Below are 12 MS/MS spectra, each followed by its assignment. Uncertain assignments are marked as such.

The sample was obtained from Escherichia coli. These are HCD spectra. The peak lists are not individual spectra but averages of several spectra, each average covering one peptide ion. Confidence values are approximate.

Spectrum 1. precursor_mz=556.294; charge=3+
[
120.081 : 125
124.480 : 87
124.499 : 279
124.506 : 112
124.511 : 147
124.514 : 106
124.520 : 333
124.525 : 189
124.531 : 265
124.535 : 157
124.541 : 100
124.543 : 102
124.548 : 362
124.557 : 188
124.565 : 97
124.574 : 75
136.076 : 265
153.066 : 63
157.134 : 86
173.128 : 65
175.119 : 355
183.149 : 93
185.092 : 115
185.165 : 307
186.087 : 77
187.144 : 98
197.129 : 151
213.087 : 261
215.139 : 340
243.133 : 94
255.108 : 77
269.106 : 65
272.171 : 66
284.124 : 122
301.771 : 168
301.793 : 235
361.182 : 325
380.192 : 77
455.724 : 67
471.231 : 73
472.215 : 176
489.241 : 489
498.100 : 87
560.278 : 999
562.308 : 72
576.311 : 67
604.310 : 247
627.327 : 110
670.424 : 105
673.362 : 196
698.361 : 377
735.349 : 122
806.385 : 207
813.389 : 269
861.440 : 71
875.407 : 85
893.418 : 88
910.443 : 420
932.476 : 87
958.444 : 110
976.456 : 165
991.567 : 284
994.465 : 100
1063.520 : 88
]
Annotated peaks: 175.119 y_1 +R; 272.171 y_2 +P; 670.424 y_6; 991.567 y_9 +PSH; 698.361 b_13^2; 627.327 y_11-18^2; 183.149 a_2
Suggested sequence: PIGQS(ph)LPSHSVIVPR
Estimated confidence: 0.70

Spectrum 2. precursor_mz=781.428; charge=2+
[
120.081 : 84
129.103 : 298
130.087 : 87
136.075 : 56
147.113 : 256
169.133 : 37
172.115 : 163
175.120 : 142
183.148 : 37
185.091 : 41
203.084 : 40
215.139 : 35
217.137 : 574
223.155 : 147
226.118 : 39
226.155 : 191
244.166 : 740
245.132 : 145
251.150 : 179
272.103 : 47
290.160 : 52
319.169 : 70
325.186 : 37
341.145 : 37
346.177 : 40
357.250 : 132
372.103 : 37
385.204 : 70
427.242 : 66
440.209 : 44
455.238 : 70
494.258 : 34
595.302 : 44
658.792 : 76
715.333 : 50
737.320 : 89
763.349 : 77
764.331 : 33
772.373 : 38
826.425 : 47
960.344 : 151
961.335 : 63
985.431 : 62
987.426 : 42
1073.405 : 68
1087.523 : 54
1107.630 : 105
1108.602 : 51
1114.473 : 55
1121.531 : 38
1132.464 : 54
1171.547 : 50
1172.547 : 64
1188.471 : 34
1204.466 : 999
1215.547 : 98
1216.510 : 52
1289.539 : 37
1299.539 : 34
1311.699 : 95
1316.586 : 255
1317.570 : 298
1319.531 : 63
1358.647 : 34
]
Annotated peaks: 147.113 y_1 +K; 1107.630 y_11; 1311.699 y_13 +GF; 251.150 b_2 +HL; 455.238 b_4 +GF; 129.103 y_1-18; 130.087 y_1-17; 290.160 b_3-18; 223.155 a_2; 427.242 a_4; 120.081 imm F
Suggested sequence: HLGFPALAVSLDGHK
Estimated confidence: 0.90

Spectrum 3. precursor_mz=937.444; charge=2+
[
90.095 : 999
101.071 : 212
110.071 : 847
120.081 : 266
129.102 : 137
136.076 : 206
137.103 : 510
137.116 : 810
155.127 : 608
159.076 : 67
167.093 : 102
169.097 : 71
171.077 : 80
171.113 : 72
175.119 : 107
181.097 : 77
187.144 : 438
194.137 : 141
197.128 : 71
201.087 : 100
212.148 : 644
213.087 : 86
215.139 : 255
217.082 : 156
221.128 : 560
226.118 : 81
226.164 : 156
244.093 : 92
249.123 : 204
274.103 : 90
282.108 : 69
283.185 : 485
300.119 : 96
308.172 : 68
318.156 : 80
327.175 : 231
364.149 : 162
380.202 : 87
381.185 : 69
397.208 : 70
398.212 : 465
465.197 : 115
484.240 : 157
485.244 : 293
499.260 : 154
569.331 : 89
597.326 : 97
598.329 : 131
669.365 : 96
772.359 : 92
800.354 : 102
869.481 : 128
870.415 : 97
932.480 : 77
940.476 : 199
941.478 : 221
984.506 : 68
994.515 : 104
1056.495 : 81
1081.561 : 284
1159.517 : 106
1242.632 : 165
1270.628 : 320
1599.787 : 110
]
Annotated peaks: 249.123 b_2 +TF; 364.149 b_3 +D; 465.197 b_4 +T; 800.354 b_7 +PTH; 1056.495 y_11-18; 221.128 a_2; 772.359 a_7; 110.071 imm H; 120.081 imm F
Suggested sequence: TFDTPTHPN(deam)SLALSADGK(deam)
Estimated confidence: 0.60

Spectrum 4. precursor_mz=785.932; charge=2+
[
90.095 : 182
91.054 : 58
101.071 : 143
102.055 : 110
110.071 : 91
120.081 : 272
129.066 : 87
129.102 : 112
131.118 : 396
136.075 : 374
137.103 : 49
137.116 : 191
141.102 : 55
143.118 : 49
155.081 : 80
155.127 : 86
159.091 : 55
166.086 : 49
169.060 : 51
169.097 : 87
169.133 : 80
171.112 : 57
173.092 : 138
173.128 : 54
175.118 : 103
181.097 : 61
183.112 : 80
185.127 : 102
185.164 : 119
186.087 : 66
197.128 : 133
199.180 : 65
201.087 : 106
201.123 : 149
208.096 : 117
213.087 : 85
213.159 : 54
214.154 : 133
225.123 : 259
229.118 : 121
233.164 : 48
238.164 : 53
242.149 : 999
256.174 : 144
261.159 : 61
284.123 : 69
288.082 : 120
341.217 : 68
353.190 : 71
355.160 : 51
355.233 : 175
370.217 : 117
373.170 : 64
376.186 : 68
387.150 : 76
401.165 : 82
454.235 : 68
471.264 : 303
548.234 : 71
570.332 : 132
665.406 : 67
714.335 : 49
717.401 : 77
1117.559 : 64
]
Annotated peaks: 155.127 y_1 +K(+8); 256.174 y_2 +T; 370.217 y_3 +N; 471.264 y_4 +T; 570.332 y_5 +V; 717.401 y_6 +F; 1117.559 y_10; 242.149 b_2 +IQ; 355.233 b_3 +L; 137.116 y_1-18; 238.164 y_2-18; 353.190 y_3-17; 454.235 y_4-17; 225.123 b_2-17; 214.154 a_2; 288.082 int(GDD); 341.217 int(QLV); 376.186 int(DLF); 387.150 int(VGDD); 401.165 int(GDDL); 101.071 imm Q; 120.081 imm F
Suggested sequence: IQLVGDDLFVTNTK(+8)
Estimated confidence: 0.99

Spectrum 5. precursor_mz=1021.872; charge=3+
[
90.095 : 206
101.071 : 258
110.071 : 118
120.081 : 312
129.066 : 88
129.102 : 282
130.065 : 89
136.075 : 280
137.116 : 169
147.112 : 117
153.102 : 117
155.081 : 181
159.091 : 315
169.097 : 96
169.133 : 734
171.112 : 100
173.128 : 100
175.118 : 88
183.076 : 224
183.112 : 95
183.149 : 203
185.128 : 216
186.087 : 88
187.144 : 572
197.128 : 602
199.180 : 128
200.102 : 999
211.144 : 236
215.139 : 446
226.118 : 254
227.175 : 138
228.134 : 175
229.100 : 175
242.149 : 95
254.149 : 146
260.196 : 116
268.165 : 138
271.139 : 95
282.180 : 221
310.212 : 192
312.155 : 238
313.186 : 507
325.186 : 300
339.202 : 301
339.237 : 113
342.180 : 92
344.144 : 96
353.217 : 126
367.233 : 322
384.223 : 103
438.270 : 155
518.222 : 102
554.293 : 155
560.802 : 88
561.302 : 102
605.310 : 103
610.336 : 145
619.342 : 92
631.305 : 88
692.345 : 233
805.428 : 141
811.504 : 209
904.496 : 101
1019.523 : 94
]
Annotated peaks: 147.112 y_1 +K; 260.196 y_2 +L; 605.310 y_5 +TED; 692.345 y_6 +S; 805.428 y_7 +L; 904.496 y_8 +V; 1019.523 y_9 +D; 129.102 y_1-18; 101.071 imm Q
Suggested sequence: NPEAMAASLK(+8)AQLLADLADLDVLSTEDLK
Estimated confidence: 0.90

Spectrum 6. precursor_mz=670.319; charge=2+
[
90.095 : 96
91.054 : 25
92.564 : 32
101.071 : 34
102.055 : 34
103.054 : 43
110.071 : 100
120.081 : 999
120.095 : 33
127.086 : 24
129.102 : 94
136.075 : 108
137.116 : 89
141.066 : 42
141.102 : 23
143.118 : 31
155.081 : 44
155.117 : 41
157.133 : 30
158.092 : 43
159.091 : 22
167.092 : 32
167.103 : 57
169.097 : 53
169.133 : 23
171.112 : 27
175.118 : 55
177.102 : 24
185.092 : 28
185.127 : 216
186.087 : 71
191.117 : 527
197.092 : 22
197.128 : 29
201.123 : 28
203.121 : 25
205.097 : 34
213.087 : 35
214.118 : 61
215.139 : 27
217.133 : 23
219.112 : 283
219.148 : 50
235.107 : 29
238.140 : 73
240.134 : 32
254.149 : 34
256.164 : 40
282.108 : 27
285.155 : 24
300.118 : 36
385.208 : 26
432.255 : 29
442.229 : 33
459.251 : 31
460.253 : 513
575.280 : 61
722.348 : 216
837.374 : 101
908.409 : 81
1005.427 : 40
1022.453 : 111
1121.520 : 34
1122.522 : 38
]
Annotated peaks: 185.127 y_1 +R(+10); 256.164 y_2 +A; 460.253 y_4 +GF; 575.280 y_5 +D; 722.348 y_6 +F; 837.374 y_7 +D; 908.409 y_8 +A; 1022.453 y_9 +N; 1121.520 y_10 +V; 219.112 b_2 +AF; 1005.427 y_9-17; 191.117 a_2; 158.092 int(NA-28); 177.102 int(GF-28); 186.087 int(NA); 205.097 int(GF); 214.118 int(VN); 285.155 int(VNA); 120.081 imm F; 1122.522 y_10+i
Suggested sequence: AFVNADFDGFAR(+10)
Estimated confidence: 0.99

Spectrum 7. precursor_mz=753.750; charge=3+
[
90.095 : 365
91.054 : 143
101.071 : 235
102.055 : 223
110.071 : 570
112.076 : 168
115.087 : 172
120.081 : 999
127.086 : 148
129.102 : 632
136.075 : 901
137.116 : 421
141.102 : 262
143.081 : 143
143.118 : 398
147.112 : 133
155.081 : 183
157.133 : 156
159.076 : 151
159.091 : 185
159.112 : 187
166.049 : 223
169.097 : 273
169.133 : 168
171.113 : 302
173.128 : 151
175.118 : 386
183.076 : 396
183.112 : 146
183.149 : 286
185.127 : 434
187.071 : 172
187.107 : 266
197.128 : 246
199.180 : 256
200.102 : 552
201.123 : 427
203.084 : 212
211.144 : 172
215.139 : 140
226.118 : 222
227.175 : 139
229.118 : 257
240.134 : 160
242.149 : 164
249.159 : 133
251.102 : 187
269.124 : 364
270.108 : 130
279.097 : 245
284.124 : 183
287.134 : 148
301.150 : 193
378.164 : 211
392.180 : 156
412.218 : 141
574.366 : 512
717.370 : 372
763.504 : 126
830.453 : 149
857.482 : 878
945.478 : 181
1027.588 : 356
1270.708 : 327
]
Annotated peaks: 175.118 y_1 +R; 574.366 y_5; 857.482 y_8 +PAD; 1027.588 y_10 +GI; 1270.708 y_12 +SK(fo); 200.102 b_2 +AQ; 287.134 b_3 +S; 183.076 b_2-17; 269.124 b_3-18; 270.108 b_3-17; 284.124 int(PAD); 301.150 int(SK(fo)G); 378.164 int(VDY); 392.180 int(DYL); 412.218 int(PADK); 101.071 imm Q; 136.075 imm Y
Suggested sequence: AQSVVDYLISK(fo)GIPADKISAR
Estimated confidence: 0.65
Also possible: AQSVVDYLIS(fo)KGIPADKISAR (0.25)
The fragments leave the site open.

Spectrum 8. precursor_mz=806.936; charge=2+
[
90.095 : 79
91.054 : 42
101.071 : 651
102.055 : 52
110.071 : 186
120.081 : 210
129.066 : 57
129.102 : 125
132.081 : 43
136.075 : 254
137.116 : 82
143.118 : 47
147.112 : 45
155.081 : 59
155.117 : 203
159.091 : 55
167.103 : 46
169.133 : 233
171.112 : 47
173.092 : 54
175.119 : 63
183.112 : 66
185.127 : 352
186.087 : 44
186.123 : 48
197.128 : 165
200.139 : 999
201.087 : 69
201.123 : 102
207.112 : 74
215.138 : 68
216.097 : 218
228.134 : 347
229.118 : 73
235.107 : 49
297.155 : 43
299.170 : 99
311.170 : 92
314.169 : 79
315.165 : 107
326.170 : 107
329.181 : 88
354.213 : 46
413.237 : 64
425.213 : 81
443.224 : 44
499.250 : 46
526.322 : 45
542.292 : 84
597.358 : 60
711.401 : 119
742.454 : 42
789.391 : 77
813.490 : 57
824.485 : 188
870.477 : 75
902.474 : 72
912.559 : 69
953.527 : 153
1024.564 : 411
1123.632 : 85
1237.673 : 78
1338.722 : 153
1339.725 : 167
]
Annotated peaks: 129.066 b_1 +(cam)-A; 228.134 b_2 +V; 329.181 b_3 +T; 443.224 b_4 +N; 542.292 b_5 +V; 311.170 b_3-18; 425.213 b_4-18; 101.071 a_1; 200.139 a_2; 297.155 int(VTN-18); 299.170 int(LNA); 314.169 int(AEL); 315.165 int(VTN); 413.237 int(VAEL); 102.055 imm E
Suggested sequence: (cam)-AVTNVAELNALVER(cam)
Estimated confidence: 0.90

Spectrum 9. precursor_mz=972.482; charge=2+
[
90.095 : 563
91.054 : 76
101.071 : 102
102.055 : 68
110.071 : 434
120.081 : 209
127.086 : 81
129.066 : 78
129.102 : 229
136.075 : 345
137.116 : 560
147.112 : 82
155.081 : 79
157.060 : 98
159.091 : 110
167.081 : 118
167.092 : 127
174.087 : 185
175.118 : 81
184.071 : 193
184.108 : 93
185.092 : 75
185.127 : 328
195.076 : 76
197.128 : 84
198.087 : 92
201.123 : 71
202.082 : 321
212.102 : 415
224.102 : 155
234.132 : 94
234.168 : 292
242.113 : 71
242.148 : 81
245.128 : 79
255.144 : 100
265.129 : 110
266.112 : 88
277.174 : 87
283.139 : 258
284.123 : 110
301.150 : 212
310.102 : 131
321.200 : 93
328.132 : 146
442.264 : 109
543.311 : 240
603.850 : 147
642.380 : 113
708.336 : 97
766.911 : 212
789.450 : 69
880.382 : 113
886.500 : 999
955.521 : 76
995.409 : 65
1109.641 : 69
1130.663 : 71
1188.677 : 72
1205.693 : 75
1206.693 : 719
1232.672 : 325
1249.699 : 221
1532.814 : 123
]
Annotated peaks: 120.081 imm F
Suggested sequence: NS(carb)VPNDPK(carb)SPFVTSGIR(carb)
Estimated confidence: 0.60

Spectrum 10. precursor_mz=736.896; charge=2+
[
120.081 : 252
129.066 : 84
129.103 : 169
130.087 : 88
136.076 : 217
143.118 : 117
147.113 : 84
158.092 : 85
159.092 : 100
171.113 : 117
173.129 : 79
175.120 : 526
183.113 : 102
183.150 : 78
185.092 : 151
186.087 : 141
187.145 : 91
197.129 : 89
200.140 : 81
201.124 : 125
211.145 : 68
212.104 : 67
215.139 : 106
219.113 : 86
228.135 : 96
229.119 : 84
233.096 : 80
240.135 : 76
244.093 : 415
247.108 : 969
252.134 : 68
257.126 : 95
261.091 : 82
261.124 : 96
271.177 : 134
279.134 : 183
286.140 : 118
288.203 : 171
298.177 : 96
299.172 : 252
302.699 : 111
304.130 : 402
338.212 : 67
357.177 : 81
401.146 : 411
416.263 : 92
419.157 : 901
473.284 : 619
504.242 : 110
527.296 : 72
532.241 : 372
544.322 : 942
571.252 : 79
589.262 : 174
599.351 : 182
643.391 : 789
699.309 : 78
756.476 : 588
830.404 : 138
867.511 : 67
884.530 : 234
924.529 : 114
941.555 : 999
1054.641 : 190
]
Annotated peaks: 175.120 y_1 +R; 288.203 y_2 +I; 416.263 y_3 +Q; 473.284 y_4 +G; 544.322 y_5 +A; 643.391 y_6 +V; 756.476 y_7 +L; 884.530 y_8 +Q; 941.555 y_9 +G; 1054.641 y_10 +L; 247.108 b_2 +(fo)-FA; 304.130 b_3 +G; 419.157 b_4 +D; 532.241 b_5 +L; 589.262 b_6 +G; 830.404 b_8 +QL; 158.092 y_1-17; 271.177 y_2-17; 527.296 y_5-17; 867.511 y_8-17; 924.529 y_9-17; 401.146 b_4-18; 571.252 b_6-18; 699.309 b_7-18; 219.113 a_2; 504.242 a_5; 129.066 int(AG); 143.118 int(LG-28); 171.113 int(LG); 186.087 int(GQ); 201.124 int(DL-28); 228.135 int(VAG); 229.119 int(DL); 244.093 int(AGD); 257.126 int(AGQ); 286.140 int(GDL); 299.172 int(LGQ); 357.177 int(AGDL); 120.081 imm F
Suggested sequence: (fo)-FAGDLGQLVAGQIR
Estimated confidence: 0.99

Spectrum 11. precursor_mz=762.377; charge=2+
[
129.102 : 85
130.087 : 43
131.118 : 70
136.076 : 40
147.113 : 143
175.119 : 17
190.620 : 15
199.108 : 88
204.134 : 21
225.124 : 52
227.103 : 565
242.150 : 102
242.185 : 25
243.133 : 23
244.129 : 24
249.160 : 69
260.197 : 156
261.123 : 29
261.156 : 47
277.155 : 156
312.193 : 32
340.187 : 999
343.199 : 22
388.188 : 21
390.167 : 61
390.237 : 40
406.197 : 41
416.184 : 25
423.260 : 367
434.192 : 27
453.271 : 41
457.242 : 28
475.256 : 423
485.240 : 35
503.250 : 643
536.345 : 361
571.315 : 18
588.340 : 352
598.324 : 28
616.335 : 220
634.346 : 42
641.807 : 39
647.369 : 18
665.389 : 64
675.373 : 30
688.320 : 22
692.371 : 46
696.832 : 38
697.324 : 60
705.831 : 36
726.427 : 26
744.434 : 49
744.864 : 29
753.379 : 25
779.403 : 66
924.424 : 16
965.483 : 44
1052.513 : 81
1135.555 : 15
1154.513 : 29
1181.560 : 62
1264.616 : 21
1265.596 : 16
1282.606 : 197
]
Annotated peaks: 147.113 y_1 +K; 204.134 y_2 +G; 261.156 y_3 +G; 1181.560 y_11; 1282.606 y_12 +T; 641.807 y_12^2; 705.831 y_13^2 +Q; 242.150 b_2 +IQ; 343.199 b_3 +T; 1135.555 b_10; 129.102 y_1-18; 130.087 y_1-17; 244.129 y_3-17; 696.832 y_13-18^2; 697.324 y_13-17^2; 225.124 b_2-17; 753.379 parent-18^2
Suggested sequence: IQTESWSPLAQGGK plus a sodium ion in place of a proton (+21.982 Da), site not determined
Estimated confidence: 0.90

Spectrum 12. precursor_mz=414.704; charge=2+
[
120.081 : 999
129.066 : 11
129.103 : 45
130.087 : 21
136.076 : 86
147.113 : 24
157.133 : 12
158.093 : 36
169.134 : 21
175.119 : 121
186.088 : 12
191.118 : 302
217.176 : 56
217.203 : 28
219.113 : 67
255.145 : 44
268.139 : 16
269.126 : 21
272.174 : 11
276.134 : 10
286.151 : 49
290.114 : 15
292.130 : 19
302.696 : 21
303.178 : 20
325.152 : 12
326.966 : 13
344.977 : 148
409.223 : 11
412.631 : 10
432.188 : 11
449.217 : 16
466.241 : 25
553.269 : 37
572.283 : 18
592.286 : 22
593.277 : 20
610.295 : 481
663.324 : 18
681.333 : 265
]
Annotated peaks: 175.119 y_1 +R; 303.178 y_2 +Q; 466.241 y_3 +Y; 553.269 y_4 +S; 610.295 y_5 +G; 681.333 y_6 +A; 219.113 b_2 +FA; 276.134 b_3 +G; 158.093 y_1-17; 286.151 y_2-17; 449.217 y_3-17; 592.286 y_5-18; 663.324 y_6-18; 191.118 a_2; 129.066 int(AG); 292.130 int(YQ); 120.081 imm F; 136.076 imm Y
Suggested sequence: FAGSYQR
Estimated confidence: 0.99